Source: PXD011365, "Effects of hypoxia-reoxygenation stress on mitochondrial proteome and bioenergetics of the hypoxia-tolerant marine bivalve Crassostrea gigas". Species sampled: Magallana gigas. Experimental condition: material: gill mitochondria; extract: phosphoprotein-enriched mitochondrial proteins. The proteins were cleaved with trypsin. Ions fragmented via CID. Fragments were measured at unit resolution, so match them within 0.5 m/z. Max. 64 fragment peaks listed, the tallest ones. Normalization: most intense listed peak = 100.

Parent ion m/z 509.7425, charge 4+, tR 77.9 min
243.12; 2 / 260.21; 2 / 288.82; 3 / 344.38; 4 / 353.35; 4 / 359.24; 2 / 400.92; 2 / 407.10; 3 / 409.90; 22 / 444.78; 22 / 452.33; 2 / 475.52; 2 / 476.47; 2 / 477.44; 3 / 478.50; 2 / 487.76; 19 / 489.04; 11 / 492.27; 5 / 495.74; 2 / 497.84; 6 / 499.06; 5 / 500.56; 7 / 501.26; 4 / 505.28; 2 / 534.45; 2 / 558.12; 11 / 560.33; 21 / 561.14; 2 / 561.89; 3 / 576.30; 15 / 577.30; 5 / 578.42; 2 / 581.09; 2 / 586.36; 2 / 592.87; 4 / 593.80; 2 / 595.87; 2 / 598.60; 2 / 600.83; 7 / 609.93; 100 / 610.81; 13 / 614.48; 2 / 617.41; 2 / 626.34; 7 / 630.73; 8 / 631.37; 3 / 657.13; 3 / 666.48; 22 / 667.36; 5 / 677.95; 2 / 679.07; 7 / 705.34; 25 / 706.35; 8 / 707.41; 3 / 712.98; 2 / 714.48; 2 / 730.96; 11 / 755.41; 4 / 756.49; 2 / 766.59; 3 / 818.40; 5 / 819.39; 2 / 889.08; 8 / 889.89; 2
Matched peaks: 576.30 [y5], 705.34 [y6 +E], 818.40 [y7 +L], 409.90 [y7^2], 755.41 [y13^2], 560.33 [b9^2], 609.93 [b10^2 +V], 666.48 [b11^2 +L], 444.78 [b11^3], 730.96 [b12^2 +E], 487.76 [b12^3], 889.08 [b15^2 +AC[Propionamide]A], 630.73 [b16^3 +L], 243.12 [y2-17], 577.30 [y5 M+1], 706.35 [y6 M+1], 819.39 [y7 M+1]
Proposed peptide: HMEEGKYDEVLEAC[Propionamide]ALK
Certainty: 75%
Neutral mass: 2034.941 Da